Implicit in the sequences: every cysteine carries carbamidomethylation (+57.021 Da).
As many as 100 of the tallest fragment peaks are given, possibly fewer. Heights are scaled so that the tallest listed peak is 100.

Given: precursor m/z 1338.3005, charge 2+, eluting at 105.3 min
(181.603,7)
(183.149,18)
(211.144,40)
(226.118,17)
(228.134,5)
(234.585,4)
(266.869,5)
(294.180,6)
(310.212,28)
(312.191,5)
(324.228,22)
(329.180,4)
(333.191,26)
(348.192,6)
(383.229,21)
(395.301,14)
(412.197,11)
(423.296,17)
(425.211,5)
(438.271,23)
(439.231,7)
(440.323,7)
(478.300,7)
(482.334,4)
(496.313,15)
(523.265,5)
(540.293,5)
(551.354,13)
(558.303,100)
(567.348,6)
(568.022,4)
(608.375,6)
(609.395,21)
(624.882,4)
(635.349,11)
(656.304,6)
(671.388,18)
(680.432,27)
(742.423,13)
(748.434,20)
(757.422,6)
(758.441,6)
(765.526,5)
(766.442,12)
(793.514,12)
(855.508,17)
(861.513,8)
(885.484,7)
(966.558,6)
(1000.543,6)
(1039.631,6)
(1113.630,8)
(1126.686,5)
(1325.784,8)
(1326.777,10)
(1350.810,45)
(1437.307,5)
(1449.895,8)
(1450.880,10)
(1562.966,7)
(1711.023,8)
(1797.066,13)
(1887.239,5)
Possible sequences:
  LPIVQGGTISFLVPTLAILALPQWK - 0.99
Modifications: none
Formula: C130H211N29O31
Source protein: LD30822p (Dmel\CG6293, Q9VH02)
Protein positions: 108-132
Taxon: Drosophila melanogaster
Observed mass: 2674.586 Da
Order taken from the database: L1-P2, G7-T8, L12-V13, P14-L16, A17-I18, P22-Q23, W24-K25
Peak annotations:
183.149	a2
211.144	b2
226.118	internal PQ
228.134	internal VQ
294.180	internal PTL-H2O
310.212	internal PIV
312.191	internal PTL
324.228	b3
329.180	internal GGTI
333.191	y2
348.192	internal ISF
383.229	internal PTLA
395.301	a4
412.197	internal PQW
423.296	b4
438.271	internal PIVQ
496.313	internal PTLAI
540.293	y4-H2O
551.354	b5
558.303	y4
608.375	b6
609.395	internal PTLAIL
671.388	y5
742.423	y6
748.434	b8-H2O
766.442	b8
855.508	y7
861.513	b9-H2O
966.558	b10
1039.631	y9
1113.630	b11
1325.784	b13
1326.777	b13 M+1
1350.810	y12
1562.966	y14
1797.066	y16

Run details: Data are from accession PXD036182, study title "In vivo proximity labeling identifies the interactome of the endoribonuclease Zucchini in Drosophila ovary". Taxonomy: Drosophila melanogaster. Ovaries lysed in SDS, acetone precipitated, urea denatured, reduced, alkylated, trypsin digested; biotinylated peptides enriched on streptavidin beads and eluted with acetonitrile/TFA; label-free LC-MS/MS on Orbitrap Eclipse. Sample details: material: ovary; genotype: transgenic Zucchini-TurboID; treatment: bait: Zucchini-TurboID; extract: streptavidin-enriched biotinylated peptides. Protein digestion was performed with trypsin. Spectra were acquired by HCD fragmentation; the instrument was Orbitrap Eclipse.